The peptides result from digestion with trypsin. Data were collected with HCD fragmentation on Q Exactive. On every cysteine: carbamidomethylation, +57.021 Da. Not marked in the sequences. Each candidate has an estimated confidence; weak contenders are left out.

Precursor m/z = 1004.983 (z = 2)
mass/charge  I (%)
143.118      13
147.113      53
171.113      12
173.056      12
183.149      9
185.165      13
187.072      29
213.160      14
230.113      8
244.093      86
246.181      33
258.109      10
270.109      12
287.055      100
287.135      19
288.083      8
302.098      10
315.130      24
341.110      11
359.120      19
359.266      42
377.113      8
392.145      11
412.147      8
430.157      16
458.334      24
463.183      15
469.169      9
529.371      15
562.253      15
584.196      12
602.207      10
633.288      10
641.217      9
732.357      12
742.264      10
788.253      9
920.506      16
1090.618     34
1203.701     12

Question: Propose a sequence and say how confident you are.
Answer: AGDADGDGM[Oxidation]IGIDEFAVLVK, probability 99%

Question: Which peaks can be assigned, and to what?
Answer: 143.12 [internal IG-CO], 147.11 [y1], 171.11 [internal IG], 173.06 [internal GD], 185.17 [internal VL-CO], 187.07 [internal DA], 213.16 [internal VL], 244.09 [b3], 246.18 [y2], 287.14 [a4], 288.08 [internal DGD], 302.10 [internal DAD], 315.13 [b4], 359.12 [internal GDAD], 359.27 [y3], 377.11 [internal GDGM[Oxidation]], 392.15 [internal DEF], 412.15 [b5-H2O], 430.16 [b5], 458.33 [y4], 463.18 [internal DEFA], 469.17 [b6-H2O], 529.37 [y5], 584.20 [b7-H2O], 602.21 [b7], 641.22 [b8-H2O], 742.26 [b9-CH4SO], 788.25 [b9-H2O], 920.51 [y8], 1090.62 [y10], 1203.70 [y11]

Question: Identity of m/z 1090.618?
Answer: m/z 1090.618 corresponds to y10, i.e. the last 10 residues (GIDEFAVLVK), charge 1+.

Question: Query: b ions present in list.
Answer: b3, b4, b5 and b7.

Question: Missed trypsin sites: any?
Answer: There are none.